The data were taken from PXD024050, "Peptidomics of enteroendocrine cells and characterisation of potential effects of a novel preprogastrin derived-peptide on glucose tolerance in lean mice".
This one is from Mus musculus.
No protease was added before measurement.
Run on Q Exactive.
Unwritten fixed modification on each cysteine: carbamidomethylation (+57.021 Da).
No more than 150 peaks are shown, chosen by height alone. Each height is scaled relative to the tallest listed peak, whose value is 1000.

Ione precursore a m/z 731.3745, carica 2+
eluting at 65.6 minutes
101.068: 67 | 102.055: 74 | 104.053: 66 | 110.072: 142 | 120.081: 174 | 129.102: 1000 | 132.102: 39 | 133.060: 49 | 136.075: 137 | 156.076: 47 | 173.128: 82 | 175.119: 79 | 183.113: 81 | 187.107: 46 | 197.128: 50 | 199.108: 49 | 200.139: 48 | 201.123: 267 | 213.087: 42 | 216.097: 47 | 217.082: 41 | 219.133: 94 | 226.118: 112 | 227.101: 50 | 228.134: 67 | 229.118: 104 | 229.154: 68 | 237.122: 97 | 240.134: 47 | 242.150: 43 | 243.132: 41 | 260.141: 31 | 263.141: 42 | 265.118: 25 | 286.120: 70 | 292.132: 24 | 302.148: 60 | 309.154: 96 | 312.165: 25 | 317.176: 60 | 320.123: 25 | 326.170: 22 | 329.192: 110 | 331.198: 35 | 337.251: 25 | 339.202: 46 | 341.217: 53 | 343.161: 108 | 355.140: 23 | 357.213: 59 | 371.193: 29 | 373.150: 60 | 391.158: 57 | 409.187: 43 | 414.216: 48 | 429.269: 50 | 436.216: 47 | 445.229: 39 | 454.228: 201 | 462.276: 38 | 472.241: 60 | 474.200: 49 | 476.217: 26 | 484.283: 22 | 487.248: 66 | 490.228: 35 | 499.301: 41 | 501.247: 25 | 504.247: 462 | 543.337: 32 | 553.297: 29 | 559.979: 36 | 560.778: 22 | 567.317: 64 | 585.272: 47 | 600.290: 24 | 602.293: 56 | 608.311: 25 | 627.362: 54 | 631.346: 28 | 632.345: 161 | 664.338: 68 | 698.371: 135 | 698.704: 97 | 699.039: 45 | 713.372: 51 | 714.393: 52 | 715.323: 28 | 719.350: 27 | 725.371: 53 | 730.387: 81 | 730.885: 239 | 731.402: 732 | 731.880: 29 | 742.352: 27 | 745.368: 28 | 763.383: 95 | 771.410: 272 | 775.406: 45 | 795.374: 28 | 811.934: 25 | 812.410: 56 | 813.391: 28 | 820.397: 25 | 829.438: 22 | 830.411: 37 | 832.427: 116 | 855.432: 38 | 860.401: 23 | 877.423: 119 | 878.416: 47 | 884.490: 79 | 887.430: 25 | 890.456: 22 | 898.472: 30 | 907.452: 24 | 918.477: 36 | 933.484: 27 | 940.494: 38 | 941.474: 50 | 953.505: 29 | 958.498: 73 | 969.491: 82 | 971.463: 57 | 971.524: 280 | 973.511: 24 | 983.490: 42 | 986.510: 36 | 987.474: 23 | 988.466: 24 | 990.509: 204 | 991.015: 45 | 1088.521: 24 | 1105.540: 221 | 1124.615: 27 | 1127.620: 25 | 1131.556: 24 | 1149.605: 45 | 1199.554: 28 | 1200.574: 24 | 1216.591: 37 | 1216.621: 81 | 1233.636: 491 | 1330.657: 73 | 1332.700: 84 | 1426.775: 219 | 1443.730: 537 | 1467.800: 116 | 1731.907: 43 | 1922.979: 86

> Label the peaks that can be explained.
y1 +L 132.102; y2 +S 219.133; y5 +PGM 504.247; y6 +K 632.345; y7 +M 763.383; y8 +N 877.423; y9 +L 990.509; y10 +D 1105.540; y11 +K 1233.636; y12 +V 1332.700; b2 +EV 229.118; b3 +K 357.213; b4 +D 472.241; b7 +LNM 830.411; b8 +K 958.498; b12 1330.657; y7-H2O 745.368; y8-NH3 860.401; y9-NH3++ 487.248; y10-NH3 1088.521; y11-NH3 1216.621; y11-H2O++ 608.311; b3-H2O 339.202; b4-H2O 454.228; b5-H2O 567.317; b7-NH3 813.391; b8-H2O 940.494; b8-NH3 941.474; a1 102.055; a2 201.123; int. PGM 286.120; int. DLN 343.161; int. MKPG 414.216; int. DLNM 474.200; imm. M 104.053

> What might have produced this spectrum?
EVKDLNMKPGMSL (99%)

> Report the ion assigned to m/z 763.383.
m/z 763.383 corresponds to y7, i.e. the last 7 residues (MKPGMSL), charge 1+.